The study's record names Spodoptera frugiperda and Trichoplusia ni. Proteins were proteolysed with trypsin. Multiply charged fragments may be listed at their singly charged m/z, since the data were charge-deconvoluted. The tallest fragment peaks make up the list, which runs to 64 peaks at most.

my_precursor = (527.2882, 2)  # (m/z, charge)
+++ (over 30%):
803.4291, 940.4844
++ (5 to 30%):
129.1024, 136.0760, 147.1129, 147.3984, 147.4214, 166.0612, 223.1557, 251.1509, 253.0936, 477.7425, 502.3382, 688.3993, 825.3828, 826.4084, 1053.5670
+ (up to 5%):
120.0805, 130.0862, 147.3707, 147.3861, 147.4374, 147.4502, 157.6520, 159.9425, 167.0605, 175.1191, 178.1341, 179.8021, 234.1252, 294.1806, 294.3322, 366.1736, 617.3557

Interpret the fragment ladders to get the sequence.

Precursor m/z 527.2882 at 2+ works out to 1052.562 Da neutral mass.

Stepping through the y ions from the C-terminus, beginning from water plus a proton (19.018):
y1 175.1191: +156.1013 = R
y 502.3382: +327.2191 = a gap (residues unknown)
y 617.3557: +115.0175 = D
y 688.3993: +71.0436 = A
y 803.4291: +115.0298 = possibly D
y 940.4844: +137.0553 = H
Delta mass, final y ion to intact peptide (MH+): 113.08 = L/I

The b series is read from the N-terminus and starts from a proton (1.007):
b2 251.1509: +250.1436 = a gap that fits H + L/I (order open)
b3 366.1736: +115.0227 = possibly D

Sequence with mass gaps: LH[115.0227]AD[327.2191]R. Mass does not tell L from I, so L stands for either.

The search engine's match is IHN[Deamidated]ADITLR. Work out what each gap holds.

N[Deamidated] accounts for the 115.0227 gap (calc. 115.027).
ITL accounts for the 327.2191 gap (calc. 327.216).
Whole peptide: calculated 1052.561 Da, measured 1052.562.

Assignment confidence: 0.99
Fragment ions: 940.4844 y_8 | 803.4291 y_7 | 1053.5670 precursor | 251.1509 b_2 | 688.3993 y_6 | 223.1557 a_2 | 502.3382 y_4 | 253.0936 int HN[Deamidated] | 366.1736 b_3 | 617.3557 y_5 | 175.1191 y_1